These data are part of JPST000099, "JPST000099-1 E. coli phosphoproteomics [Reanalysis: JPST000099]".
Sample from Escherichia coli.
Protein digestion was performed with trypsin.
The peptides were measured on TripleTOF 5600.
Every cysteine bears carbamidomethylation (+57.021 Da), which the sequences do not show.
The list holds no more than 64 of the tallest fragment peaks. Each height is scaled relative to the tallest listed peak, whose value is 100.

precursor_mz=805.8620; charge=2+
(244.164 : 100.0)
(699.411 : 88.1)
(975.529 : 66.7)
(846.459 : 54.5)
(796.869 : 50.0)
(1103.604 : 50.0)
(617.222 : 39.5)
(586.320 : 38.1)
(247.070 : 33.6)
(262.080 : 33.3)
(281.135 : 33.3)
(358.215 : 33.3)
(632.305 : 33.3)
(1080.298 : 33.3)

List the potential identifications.
DMTCQEFIDLNPK
Probability: 99%
Could also be: n/a

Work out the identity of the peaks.
y2 at 244.164, b2 at 247.070, y3 at 358.215, y5 at 586.320, y10 2+ at 632.305, y6 at 699.411, precursor-H2O 2+ at 796.869, y7 at 846.459, y8 at 975.529

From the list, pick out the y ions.
y2, y3, y5, y6, y7, y8 and y10.

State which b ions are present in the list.
b2.

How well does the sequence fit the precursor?
Error in ppm: -1.4 (calculated m/z 805.8631).

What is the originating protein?
Acid stress chaperone HdeB (hdeB, P0AET2), residues 36 to 48.